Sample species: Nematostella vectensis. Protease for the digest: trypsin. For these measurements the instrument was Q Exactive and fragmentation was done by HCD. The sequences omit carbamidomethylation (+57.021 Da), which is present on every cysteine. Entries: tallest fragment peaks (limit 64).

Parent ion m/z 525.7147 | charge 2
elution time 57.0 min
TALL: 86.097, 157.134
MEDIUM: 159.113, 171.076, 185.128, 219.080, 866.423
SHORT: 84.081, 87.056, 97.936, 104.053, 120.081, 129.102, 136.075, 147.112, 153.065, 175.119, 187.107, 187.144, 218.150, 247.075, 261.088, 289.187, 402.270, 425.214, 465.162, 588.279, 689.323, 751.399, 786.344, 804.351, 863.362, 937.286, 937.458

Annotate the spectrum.
175.119 [y1], 425.214 [y3], 588.279 [y4], 689.323 [y5], 804.351 [y6], 247.075 [b2], 786.344 [y6-H2O], 219.080 [a2], 104.053 [immonium M], 136.075 [immonium Y]

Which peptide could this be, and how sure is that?
DMDTYSYR
Probability correct: 0.99

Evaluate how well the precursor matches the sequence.
The error is +2.3 ppm relative to the theoretical m/z of 525.7135.

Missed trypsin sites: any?
None.

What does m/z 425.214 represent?
You are looking at y3 at m/z 425.214, which corresponds to the last 3 residues (SYR), charge 1+.